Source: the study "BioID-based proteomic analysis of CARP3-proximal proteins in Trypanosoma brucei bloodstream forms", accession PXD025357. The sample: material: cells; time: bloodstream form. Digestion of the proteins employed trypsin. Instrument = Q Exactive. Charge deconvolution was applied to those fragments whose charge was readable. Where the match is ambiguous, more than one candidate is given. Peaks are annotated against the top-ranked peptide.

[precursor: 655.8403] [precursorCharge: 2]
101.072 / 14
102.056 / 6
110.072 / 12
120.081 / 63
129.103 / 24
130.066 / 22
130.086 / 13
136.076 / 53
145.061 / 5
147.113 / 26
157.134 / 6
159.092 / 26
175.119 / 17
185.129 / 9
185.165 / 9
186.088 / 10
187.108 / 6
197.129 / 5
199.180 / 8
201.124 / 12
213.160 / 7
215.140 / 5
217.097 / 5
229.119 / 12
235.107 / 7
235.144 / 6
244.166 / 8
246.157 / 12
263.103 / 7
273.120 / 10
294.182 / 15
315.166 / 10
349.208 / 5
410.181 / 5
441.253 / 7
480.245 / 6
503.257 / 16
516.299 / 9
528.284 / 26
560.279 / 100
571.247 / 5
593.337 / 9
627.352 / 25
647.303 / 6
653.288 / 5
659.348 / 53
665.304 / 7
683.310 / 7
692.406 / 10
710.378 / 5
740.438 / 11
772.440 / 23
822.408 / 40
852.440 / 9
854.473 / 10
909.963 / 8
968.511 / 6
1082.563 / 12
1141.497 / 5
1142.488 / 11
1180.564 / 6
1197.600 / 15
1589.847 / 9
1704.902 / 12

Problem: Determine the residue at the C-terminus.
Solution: It is lysine (K).

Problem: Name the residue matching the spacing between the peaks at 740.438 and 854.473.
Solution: Between the peaks lies a gap of 114.035, matching asparagine (N), for which the residue mass is 114.043.

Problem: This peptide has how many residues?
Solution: Its length is 11 residues.

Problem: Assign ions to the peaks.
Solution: {"120.08": "immonium F", "129.10": "y1-H2O", "130.09": "y1-NH3", "147.11": "y1", "201.12": "a2", "229.12": "b2", "294.18": "y2", "315.17": "a3", "441.25": "y3", "528.28": "y4", "571.25": "b5", "627.35": "y5", "740.44": "y6", "854.47": "y7", "968.51": "y8", "1082.56": "y9", "1180.56": "y10-NH3", "1197.60": "y10"}

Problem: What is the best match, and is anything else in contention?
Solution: IDNNNIVSFFK
Probability: 0.99

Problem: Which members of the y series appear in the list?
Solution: y1, y2, y3, y4, y5, y6, y7, y8, y9 and y10.

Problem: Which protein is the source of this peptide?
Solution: Uncharacterized protein (Tb11.47.0007, Q387B0), residues 510 to 520.

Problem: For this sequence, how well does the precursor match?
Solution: The theoretical value, m/z 655.8406, yields a relative error of -0.5 ppm.